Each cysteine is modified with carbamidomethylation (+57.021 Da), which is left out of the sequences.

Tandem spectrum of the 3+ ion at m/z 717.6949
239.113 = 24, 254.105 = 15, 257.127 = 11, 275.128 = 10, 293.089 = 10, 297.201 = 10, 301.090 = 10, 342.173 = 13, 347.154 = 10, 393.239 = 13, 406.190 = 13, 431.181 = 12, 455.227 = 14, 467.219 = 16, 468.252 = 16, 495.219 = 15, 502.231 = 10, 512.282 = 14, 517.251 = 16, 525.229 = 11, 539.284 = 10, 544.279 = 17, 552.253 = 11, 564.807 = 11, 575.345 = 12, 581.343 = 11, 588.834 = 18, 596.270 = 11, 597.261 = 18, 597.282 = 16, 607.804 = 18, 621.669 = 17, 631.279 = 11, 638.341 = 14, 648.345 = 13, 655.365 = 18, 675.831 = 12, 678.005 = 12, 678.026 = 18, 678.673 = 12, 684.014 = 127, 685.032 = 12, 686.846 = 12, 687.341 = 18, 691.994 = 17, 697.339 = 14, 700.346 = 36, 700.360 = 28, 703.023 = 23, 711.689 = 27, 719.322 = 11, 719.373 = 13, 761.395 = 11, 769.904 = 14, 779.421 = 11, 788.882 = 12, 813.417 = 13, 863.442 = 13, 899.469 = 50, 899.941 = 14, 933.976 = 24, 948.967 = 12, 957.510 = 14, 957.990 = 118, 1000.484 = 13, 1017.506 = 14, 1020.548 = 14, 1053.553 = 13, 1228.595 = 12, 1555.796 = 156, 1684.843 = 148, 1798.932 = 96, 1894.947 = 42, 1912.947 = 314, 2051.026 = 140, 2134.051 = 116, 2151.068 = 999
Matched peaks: 393.239 y6^2+, 648.345 y10^2+, 1555.796 y12 +PY, 1684.843 y13 +E, 899.469 y14^2+ +L, 1912.947 y15 +N(+0.98), 239.113 b2 +TH, 467.219 b4 +N(+0.98)L, 596.270 b5 +E, 502.231 b8^2+ +PYF, 655.365 y5-NH3, 1894.947 y15-H2O, 711.689 p-H2O^3+, 2151.068 p, 342.173 internal INN, 495.219 internal HN(+0.98)LE
Suggested sequence: THN(+0.98)LEPYFESFINNLRR, 0.85
Modifications: deamidation on N3 | Chemical formula: C97H143N27O29 | Precursor error: +3.9 ppm | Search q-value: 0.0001 | Protein match: Keratin, type II cytoskeletal 1 (KRT1, P04264) | Position in protein: 224-240 | Stretches of unproven order: T1-H2, P6-Y7, E9-F11, I12-R17

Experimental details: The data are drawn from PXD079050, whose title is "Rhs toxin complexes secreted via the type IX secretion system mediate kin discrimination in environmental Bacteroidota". In terms of species, the sample is from Chryseobacterium nematophagum. The sample was digested using trypsin. Source instrument: timsTOF HT.